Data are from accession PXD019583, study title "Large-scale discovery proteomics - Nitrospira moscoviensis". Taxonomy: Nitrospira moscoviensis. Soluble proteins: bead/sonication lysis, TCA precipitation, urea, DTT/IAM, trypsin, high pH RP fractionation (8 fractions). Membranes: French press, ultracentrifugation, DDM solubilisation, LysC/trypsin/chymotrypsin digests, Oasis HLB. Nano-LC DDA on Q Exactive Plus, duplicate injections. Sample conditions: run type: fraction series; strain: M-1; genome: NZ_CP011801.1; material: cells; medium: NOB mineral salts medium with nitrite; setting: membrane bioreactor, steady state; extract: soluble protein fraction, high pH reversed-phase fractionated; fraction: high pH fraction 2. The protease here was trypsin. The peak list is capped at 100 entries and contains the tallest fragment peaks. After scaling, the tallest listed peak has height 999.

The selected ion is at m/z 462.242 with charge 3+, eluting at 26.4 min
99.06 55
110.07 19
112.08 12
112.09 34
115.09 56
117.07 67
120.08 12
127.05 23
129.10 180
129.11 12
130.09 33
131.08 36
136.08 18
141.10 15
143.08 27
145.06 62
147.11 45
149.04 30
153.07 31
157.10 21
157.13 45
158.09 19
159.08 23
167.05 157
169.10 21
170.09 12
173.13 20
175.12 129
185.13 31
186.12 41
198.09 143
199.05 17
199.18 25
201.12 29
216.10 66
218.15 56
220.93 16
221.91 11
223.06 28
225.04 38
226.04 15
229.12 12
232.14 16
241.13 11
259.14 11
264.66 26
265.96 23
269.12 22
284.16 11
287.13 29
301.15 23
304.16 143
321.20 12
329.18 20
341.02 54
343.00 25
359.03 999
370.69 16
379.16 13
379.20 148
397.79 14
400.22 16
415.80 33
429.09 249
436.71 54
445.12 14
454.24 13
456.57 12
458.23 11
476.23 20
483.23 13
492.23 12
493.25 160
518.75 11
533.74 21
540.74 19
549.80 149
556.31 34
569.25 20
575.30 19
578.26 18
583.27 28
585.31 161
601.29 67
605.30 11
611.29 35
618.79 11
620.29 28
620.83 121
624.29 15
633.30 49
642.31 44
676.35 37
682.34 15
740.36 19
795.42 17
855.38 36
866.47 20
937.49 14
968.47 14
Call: GSAALLDRPAEER (prob. 99%)
Modified residues: none | Monoisotopic mass: 1383.7106 Da | Share of listed intensity explained: 35% | Backbone bonds with an ion: 9 of 12 | Protein match: DNA 3'-5' helicase (NITMOv2_2264, A0A0K2GCJ6) | Protein's organism: Nitrospira moscoviensis | Precursor neutral mass: 1383.704 Da
Fragment matches: y10 2+ = 585.31 | y8 2+ = 493.25 | y9 2+ = 549.80 | y6 2+ = 379.20 | b3-H2O = 198.09 | y2 = 304.16 | y1 = 175.12 | y11 2+ = 620.83 | y5 = 601.29 | a2 = 117.07 | b3 = 216.10 | b2 = 145.06 | y7 2+ = 436.71 | R-NH3 immonium = 112.09 | b4 = 287.13 | y5-H2O = 583.27 | b2-H2O = 127.05 | y5 2+ = 301.15 | b4-H2O = 269.12 | y6-NH3 = 740.36 | y1-NH3 = 158.09 | b5 = 400.22 | y6-NH3 2+ = 370.69 | y8-NH3 = 968.47 | RPAE internal = 454.24 | R immonium = 129.11 | prec-NH3 3+ = 456.57 | a4 = 259.14